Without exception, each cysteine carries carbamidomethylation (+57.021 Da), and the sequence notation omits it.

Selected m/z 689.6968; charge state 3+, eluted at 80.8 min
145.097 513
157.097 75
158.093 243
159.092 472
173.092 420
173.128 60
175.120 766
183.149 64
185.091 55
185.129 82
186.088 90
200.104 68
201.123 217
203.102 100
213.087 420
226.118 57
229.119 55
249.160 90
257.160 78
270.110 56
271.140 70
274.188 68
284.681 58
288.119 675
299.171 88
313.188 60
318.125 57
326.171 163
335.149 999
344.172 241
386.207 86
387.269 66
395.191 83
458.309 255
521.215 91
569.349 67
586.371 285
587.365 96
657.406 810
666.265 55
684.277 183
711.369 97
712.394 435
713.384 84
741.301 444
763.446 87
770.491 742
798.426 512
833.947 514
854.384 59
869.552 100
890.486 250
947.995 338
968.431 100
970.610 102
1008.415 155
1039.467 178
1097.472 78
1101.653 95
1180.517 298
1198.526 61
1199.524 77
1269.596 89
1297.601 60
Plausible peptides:
1. TADLAGDGTTTATVLAQAIVR and a sodium ion in place of a proton (+21.982 Da), position not fixed by the fragments	90%
Precursor neutral mass: 2066.069 Da
Ions assigned:
175.120 y1
274.188 y2
387.269 y3
458.309 y4
586.371 y5
657.406 y6
770.491 y7
869.552 y8
970.610 y9
798.426 y16++
833.947 y17++
890.486 y18++
947.995 y19++
173.092 b2
288.119 b3
666.265 b7
1097.472 b12
1198.526 b13
1297.601 b14
158.093 y1-NH3
257.160 y2-NH3
569.349 y5-NH3
270.110 b3-H2O
1008.415 b11-H2O
1180.517 b13-H2O
145.097 a2
1269.596 a14
173.128 internal TV-CO
185.091 internal TT-H2O
185.129 internal LA
200.104 internal AQ
201.123 internal TV
203.102 internal TT
229.119 internal DL
271.140 internal AQA
313.188 internal LAQ
1199.524 b13 13C

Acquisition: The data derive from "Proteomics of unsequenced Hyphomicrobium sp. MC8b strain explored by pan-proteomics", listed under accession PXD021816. Origin (species): Hyphomicrobium sp. MC8b. The sample: strain: MC8b; material: cells; medium: mineral minimal medium; time: exponential phase; genome: PRJEB40967. The proteins underwent trypsin digestion. MS/MS acquired on Q Exactive HF.